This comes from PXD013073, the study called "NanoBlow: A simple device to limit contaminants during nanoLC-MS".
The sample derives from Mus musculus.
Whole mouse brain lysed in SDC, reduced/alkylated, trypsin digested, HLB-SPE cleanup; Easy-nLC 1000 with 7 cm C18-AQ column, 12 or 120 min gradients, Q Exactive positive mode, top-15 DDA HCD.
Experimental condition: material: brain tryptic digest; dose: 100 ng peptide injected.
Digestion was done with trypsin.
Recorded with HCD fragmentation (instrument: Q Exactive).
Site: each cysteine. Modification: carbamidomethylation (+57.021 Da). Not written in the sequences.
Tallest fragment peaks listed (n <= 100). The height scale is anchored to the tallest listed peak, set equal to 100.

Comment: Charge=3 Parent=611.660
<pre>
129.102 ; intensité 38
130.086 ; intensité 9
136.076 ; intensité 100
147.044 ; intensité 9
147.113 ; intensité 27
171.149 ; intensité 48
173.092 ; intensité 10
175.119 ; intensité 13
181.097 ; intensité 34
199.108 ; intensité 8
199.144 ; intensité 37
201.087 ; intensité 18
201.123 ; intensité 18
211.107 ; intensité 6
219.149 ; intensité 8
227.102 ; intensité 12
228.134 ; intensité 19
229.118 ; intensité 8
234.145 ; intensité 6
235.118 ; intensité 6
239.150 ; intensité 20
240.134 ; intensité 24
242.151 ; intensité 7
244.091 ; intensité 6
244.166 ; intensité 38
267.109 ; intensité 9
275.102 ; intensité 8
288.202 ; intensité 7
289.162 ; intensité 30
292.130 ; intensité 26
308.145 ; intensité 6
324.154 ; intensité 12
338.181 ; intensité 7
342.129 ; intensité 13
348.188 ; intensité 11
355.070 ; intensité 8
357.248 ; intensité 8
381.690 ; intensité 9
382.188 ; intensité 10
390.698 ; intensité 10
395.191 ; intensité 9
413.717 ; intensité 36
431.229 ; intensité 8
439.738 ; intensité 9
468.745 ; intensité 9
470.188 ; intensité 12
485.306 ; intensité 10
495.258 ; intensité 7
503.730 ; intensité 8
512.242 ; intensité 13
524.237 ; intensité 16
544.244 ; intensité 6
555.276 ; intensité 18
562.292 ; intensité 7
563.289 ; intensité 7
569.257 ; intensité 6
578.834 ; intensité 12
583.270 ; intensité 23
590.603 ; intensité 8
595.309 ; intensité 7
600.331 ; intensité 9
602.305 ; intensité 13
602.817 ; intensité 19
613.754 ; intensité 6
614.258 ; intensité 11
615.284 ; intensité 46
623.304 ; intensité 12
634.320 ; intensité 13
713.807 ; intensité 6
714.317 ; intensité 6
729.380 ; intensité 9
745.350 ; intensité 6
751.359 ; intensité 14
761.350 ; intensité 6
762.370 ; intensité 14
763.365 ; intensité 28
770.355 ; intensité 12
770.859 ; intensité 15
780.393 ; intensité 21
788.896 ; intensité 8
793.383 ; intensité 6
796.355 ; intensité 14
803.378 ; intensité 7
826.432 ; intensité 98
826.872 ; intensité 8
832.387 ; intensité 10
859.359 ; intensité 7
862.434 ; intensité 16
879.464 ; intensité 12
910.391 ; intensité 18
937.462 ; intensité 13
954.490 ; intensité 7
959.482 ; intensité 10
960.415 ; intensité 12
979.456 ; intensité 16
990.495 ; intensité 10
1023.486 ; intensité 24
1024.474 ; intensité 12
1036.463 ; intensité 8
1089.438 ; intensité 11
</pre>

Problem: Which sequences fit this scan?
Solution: QKPPEAEVQPEDGALPK
How sure: 90%

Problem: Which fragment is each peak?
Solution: 129.102 -> y1-H2O | 130.086 -> y1-NH3 | 147.113 -> y1 | 239.150 -> b2-H2O | 240.134 -> b2-NH3 | 242.151 -> int(GAL) | 244.091 -> int(DGA) | 244.166 -> y2 | 324.154 -> int(PPE) | 342.129 -> int(PED) | 357.248 -> y3 | 381.690 -> b7-H2O^2 | 382.188 -> b7-NH3^2 | 390.698 -> b7^2 | 395.191 -> int(PPEA) | 413.717 -> y8^2 | 431.229 -> b8-H2O^2 | 468.745 -> y9-H2O^2 | 470.188 -> int(QPED) | 485.306 -> y5 | 495.258 -> b9-H2O^2 | 524.237 -> int(PPEAE) | 562.292 -> b5-H2O | 563.289 -> b5-NH3 | 583.270 -> int(PEDGAL) | 600.331 -> y6 | 623.304 -> int(PPEAEV) | 634.320 -> b6-NH3 | 729.380 -> y7 | 762.370 -> b7-H2O | 763.365 -> b7-NH3 | 780.393 -> b7 | 788.896 -> y15^2 | 826.432 -> y8 | 862.434 -> b8-NH3 | 879.464 -> b8 | 937.462 -> y9-NH3 | 954.490 -> y9 | 990.495 -> b9-NH3

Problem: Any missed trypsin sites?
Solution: Count: 0.